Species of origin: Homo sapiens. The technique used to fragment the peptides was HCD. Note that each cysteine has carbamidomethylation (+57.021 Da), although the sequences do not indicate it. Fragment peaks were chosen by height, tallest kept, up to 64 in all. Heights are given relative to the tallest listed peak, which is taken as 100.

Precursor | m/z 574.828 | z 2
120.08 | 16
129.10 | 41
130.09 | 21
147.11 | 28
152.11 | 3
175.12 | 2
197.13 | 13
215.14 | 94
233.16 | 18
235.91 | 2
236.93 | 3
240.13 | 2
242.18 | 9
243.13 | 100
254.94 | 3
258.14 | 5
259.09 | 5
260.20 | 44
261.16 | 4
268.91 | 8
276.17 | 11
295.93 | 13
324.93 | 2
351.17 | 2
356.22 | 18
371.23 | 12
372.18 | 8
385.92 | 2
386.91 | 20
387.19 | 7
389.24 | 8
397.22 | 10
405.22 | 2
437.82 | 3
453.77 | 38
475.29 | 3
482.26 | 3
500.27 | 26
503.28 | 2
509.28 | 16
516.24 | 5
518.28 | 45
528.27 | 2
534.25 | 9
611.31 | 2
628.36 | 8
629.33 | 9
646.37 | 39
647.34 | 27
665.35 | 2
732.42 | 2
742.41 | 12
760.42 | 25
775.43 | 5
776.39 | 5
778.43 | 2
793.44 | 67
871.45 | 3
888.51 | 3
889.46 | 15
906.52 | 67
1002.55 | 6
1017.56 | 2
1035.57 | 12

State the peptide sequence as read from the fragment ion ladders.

The 2+ precursor at m/z 574.828 corresponds to a neutral mass of 1147.641 Da.

y ladder as read from the C-terminus, with water plus a proton (19.018) as the base:
y1 147.11: +128.09 = K
y2 260.20: +113.09 = L/I
y3 389.24: +129.04 = E
y4 518.28: +129.04 = E
y5 646.37: +128.09 = K
y6 793.44: +147.07 = F
y7 906.52: +113.08 = L/I
y8 1035.57: +129.05 = E
Mass difference, last y ion to MH+: 113.08 = L/I

Here is the b series, read from the N-terminus and starting from a proton (1.007):
b2 243.13: +242.12 = a gap that may be E + L/I, or K + N (this step gives no order)
b3 356.22: +113.09 = L/I
b4 503.28: +147.06 = F
b6 760.42: +257.14 = a gap that may be E + K, or R + T (this step gives no order)
b7 889.46: +129.04 = E
b8 1002.55: +113.09 = L/I
Mass difference, last b ion to MH+ minus H2O: 128.09 = K

Match = LELFKEELK, mass (calc.) = 1147.649 Da. Note that the steps do not separate L from I.

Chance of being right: 0.99
Annotation: 120.08 immonium F, 129.10 y1-18, 130.09 y1-17, 147.11 y1, 215.14 a2, 233.16 int LF-28, 240.13 int KE-18, 242.18 y2-18, 243.13 b2, 258.14 int KE, 259.09 int EE, 260.20 y2, 261.16 int LF, 276.17 int FK, 356.22 b3, 371.23 y3-18, 372.18 int EEL, 387.19 int KEE, 389.24 y3, 397.22 y6^2, 453.77 y7^2, 500.27 y4-18, 503.28 b4, 509.28 y8-18^2, 518.28 y4, 534.25 int FKEE, 628.36 y5-18, 646.37 y5, 732.42 a6, 742.41 b6-18, 760.42 b6, 775.43 y6-18, 793.44 y6, 871.45 b7-18, 888.51 y7-18, 889.46 b7, 906.52 y7, 1002.55 b8, 1017.56 y8-18, 1035.57 y8